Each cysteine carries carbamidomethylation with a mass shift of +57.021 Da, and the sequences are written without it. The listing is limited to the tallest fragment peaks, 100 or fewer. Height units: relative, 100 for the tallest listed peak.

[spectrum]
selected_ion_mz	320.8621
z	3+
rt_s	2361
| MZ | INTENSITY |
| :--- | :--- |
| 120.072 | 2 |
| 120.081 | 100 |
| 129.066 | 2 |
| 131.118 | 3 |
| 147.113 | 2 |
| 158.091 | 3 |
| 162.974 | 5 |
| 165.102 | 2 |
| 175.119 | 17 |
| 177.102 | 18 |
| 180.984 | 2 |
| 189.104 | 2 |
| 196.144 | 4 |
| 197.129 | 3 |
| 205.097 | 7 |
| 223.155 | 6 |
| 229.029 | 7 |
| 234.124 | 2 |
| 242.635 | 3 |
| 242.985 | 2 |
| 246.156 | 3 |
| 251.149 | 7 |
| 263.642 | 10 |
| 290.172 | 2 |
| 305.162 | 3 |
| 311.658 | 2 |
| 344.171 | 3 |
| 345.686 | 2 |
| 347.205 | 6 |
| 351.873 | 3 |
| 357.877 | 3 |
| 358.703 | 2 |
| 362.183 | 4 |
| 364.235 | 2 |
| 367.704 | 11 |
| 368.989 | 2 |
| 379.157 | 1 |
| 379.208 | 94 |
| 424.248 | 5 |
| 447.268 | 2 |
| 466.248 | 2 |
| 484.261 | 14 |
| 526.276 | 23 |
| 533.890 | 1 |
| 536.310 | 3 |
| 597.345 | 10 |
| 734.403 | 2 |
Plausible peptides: {"ILHIHTAR": "99%"}
Formula: C43H73N15O10
Mass error: -2.1 ppm
Intensity explained: 21%
Backbone bonds with an ion: 7 of 7
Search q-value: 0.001
From protein: Vesicle-fusing ATPase (NSF, P46459)
Position in protein: 406-413
Observed mass: 959.564 Da
Specificity: one end was not made by the enzyme
Order not fixed by the main ion series: none
Ions assigned: 158.091 -> y1-NH3; 165.102 -> y3-H2O^2; 175.119 -> y1; 234.124 -> y4-NH3^2; 242.635 -> y4^2; 246.156 -> y2; 290.172 -> y5-H2O^2; 347.205 -> y3; 358.703 -> y6-H2O^2; 364.235 -> b3; 367.704 -> y6^2; 424.248 -> y7^2; 466.248 -> y4-H2O; 484.261 -> y4; 597.345 -> y5; 734.403 -> y6

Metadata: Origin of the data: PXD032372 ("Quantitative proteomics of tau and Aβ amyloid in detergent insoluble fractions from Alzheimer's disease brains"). The sample derives from Homo sapiens. The digesting enzyme was trypsin. Acquisition: HCD on Orbitrap Eclipse.